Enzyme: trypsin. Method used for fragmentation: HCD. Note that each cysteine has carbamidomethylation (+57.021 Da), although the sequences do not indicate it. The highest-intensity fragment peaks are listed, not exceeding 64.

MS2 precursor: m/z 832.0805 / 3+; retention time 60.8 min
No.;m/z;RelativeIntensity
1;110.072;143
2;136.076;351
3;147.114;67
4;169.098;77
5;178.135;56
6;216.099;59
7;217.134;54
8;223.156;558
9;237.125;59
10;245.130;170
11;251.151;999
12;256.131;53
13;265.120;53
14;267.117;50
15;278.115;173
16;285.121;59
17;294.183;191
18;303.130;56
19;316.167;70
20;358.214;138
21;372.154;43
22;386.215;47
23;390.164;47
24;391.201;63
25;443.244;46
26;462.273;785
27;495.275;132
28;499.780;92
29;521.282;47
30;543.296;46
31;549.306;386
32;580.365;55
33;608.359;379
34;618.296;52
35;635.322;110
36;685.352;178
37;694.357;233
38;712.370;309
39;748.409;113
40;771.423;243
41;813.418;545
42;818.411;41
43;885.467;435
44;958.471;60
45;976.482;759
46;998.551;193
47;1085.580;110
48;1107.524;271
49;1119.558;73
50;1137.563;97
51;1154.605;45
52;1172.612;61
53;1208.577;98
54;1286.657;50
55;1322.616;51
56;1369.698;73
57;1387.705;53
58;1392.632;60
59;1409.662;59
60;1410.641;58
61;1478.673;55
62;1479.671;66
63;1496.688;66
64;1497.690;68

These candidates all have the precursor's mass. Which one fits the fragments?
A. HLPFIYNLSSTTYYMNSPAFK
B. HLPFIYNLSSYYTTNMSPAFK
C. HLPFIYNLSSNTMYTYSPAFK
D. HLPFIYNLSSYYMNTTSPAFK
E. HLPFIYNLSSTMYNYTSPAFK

The answer is C. The b and y ion matches total 18 for A, 18 for B, 25 for C, 18 for D and 19 for E.

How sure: secure, 99%
Peaks accounted for: 251.151 (b2), 462.273 (y4), 976.482 (y8), 223.156 (a2), 813.418 (y7), 885.467 (b7), 549.306 (y5), 608.359 (b5), 136.076 (imm. Y), 712.370 (y6), 1107.524 (y9), 771.423 (b6), 694.357 (b12^2), 998.551 (b8), 294.183 (y2), 685.352 (b12-H2O^2), 278.115 (internal YN), 245.130 (internal PF), 110.072 (imm. H), 358.214 (internal LPF), 495.275 (b4), 748.409 (internal PFIYNL), 1085.580 (b9), 635.322 (b11-NH3^2), 1208.577 (y10), 499.780 (b8^2), 169.098 (internal PA), 1369.698 (b12-H2O), 316.167 (internal PAF), 1497.690 (y13+i), 147.114 (y1), 1479.671 (y13-H2O+i), 1496.688 (y13), 391.201 (internal IYN), 1172.612 (b10), 958.471 (y8-H2O), 1392.632 (y12-NH3), 216.099 (internal NT), 237.125 (internal YT-CO), 285.121 (internal SNT-H2O), 303.130 (internal SNT), 580.365 (a5), 1478.673 (y13-H2O), 217.134 (internal PF-CO), 265.120 (internal YT), 1387.705 (b12), 256.131 (internal SPA), 1322.616 (y11), 1286.657 (b11), 390.164 (internal SSNT), 386.215 (b6^2), 521.282 (internal PFIY), 543.296 (b9^2), 1154.605 (b10-H2O)